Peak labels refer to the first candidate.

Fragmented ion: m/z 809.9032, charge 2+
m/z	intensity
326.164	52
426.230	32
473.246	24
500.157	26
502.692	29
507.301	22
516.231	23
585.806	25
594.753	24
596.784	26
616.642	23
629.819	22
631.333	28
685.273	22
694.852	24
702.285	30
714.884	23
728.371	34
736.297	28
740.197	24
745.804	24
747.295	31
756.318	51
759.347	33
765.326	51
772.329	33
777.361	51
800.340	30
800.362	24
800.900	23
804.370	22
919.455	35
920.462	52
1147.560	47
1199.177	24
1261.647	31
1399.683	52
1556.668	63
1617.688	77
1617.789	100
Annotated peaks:
m/z 1147.560: y10
m/z 919.455: y8
m/z 800.900: parent-H2O++
Peptide: AGETLDIC[Carbamidomethyl]VTVSPEK - 0.60
Observed mass: 1617.792 Da

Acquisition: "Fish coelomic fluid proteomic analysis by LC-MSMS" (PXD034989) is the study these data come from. Enzyme: trypsin. The mass spectrometer was timsTOF Pro.